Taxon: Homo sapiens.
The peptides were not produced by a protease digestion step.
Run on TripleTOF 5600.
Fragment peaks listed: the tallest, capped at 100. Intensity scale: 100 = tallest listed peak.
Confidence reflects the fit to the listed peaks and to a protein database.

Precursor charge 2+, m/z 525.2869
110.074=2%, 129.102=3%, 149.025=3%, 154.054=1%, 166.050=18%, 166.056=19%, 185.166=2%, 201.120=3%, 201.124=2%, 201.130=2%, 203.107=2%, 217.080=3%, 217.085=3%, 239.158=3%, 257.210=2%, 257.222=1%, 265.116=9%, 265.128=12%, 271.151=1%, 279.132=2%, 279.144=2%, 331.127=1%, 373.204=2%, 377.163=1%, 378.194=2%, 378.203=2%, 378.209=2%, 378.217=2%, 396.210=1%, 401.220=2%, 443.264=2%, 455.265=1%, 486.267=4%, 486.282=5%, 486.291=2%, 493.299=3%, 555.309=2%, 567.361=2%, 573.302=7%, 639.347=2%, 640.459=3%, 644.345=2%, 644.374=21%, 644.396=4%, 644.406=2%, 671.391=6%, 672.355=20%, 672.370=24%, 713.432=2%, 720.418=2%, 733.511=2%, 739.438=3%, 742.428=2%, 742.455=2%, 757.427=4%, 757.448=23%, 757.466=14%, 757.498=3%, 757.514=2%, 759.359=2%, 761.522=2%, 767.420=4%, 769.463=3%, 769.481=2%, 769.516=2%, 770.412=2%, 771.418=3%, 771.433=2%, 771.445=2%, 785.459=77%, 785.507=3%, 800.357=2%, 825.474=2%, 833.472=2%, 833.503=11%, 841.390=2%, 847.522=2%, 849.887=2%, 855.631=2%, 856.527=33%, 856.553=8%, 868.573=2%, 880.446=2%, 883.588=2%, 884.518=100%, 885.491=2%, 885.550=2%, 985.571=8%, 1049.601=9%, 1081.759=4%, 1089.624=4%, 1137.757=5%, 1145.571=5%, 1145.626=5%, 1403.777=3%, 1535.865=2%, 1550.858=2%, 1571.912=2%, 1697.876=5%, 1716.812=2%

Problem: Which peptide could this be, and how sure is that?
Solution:
1) SELRSVLVM(ox): 0.99

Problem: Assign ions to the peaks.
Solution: 166.056 y1 | 201.124 y2-CH4SO | 217.080 b2 | 378.203 y3 | 486.267 b4 | 573.302 b5 | 644.374 a6 | 672.370 b6 | 720.418 y6 | 785.459 b7 | 833.503 y7 | 856.527 a8 | 884.518 b8

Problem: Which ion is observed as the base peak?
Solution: At m/z 884.518: b8, corresponding to the first 8 residues (SELRSVLV), charge 1+.

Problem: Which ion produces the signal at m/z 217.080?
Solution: The annotation at m/z 217.080 is b2, which stands for the first 2 residues (SE), charge 1+.